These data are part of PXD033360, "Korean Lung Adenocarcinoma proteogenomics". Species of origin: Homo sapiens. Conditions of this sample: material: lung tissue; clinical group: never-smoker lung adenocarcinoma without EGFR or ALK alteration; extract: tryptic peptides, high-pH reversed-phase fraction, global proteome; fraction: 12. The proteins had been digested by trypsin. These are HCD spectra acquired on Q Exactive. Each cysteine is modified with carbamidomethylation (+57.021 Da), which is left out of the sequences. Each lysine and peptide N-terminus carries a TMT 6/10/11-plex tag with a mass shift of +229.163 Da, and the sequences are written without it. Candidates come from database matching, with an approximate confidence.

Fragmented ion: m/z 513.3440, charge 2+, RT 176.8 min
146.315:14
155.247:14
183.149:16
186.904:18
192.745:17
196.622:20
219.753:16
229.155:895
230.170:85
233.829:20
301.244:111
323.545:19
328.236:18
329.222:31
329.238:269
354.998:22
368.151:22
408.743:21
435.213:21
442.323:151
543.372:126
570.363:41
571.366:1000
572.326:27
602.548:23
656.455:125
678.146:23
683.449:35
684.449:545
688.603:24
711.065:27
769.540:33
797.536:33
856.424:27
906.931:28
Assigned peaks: y2 229.155 | b1 329.238 | b2 442.323 | b3 571.366 | b4 684.449 | b5 797.536 | a1 301.244 | a3 543.372 | a4 656.455 | a5 769.540 | whole tag 230.170
Best candidate: VLELLLP
Confidence in the match: 0.85
Alternative assignments: something unlisted, 0.15
PTMs: only the fixed ones | Molecular formula: C47[13C]4H89N8[15N]O12 | Calculated mass: 1024.6735 Da | Cleavages seen: 5 of 6 | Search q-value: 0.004 | Protein match: Tetratricopeptide repeat protein 38 (TTC38, Q5R3I4) | Residues: 394-400 | Organism: Homo sapiens | Neutral mass: 1024.673 Da